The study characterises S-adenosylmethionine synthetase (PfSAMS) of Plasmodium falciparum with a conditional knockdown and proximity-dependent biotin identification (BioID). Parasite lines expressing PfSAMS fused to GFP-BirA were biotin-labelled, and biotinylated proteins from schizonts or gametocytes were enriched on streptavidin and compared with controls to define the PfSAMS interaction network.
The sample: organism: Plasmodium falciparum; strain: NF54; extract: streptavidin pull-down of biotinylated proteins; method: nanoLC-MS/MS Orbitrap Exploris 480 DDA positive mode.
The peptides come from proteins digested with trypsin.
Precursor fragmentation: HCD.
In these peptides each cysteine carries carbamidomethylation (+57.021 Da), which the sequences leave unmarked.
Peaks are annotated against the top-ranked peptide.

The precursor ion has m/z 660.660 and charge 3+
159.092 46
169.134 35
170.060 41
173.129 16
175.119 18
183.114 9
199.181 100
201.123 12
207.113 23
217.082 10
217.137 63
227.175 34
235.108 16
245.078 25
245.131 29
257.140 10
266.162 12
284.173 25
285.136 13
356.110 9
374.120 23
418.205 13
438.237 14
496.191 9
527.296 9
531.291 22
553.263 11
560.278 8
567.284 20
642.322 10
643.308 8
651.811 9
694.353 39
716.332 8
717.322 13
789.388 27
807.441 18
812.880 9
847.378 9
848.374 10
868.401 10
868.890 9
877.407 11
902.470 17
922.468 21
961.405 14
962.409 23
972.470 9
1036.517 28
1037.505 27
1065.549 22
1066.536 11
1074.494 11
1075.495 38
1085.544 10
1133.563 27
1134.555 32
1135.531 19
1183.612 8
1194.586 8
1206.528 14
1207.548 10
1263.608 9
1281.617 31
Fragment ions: 199.18 a2 | 227.18 b2 | 1281.62 y10 | 789.39 y6 | 284.17 y2 | 374.12 internal EDE | 1065.55 y8 | 902.47 y7 | 266.16 y2-18 | 877.41 y14^2+ | 642.32 y5 | 868.40 y14-18^2+ | 868.89 y14-17^2+ | 1263.61 y10-18 | 527.30 y4 | 356.11 internal EDE-18 | 812.88 y13^2+ | 1194.59 y9
Suggested sequence: LLEDEVSEYIFDKDHK, 99%
Mods: none | Chemical formula: C89H134N20O31 | Monoisotopic mass: 1978.9524 Da | Share of listed intensity explained: 30% | Cleavages seen: 10 of 15 | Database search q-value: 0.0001 | Measured neutral mass: 1978.958 Da | Order not shown by the fragments: D4-V6, K13-D14, H15-K16
Probable co-eluting peptide: WPNDLYLQDR [z=2] - 175.12 y1 | 418.21 y3 | 531.29 y4 | 694.35 y5 | 807.44 y6 | 922.47 y7 | 1036.52 y8 | 1133.56 y9